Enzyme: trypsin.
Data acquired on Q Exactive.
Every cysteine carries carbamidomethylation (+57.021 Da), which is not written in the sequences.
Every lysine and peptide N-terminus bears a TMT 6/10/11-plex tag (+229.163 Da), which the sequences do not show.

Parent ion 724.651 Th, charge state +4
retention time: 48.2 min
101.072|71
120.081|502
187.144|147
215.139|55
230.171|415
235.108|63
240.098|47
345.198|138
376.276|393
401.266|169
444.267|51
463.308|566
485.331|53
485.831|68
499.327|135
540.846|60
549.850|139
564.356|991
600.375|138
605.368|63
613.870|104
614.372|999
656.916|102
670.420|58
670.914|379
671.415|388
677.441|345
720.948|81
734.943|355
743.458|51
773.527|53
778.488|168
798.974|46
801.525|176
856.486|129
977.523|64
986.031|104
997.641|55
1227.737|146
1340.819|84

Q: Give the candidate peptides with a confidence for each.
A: DVKPVTEIQQN[+0.9840]GSDFTITSK (very high)

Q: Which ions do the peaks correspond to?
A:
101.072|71 immonium Q
120.081|502 immonium F
187.144|147 TI-CO internal
215.139|55 TI internal
230.171|415 tag ion
235.108|63 ?
240.098|47 ?
345.198|138 b1
376.276|393 y1
401.266|169 b3 2+
444.267|51 b2
463.308|566 y2
485.331|53 ?
485.831|68 ?
499.327|135 b5 2+
540.846|60 b6-H2O 2+
549.850|139 b6 2+
564.356|991 y3
600.375|138 ?
605.368|63 b7-H2O 2+
613.870|104 ?
614.372|999 b7 2+
656.916|102 ?
670.420|58 ?
670.914|379 b8 2+
671.415|388 b8 2+ M+1
677.441|345 y4
720.948|81 ?
734.943|355 b9 2+
743.458|51 ?
773.527|53 a3
778.488|168 y5
798.974|46 b10 2+
801.525|176 b3
856.486|129 b11 2+
977.523|64 ?
986.031|104 b14 2+
997.641|55 b5
1227.737|146 b7
1340.819|84 b8

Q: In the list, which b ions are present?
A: b1, b2, b3, b5, b6, b7, b8, b9, b10, b11 and b14.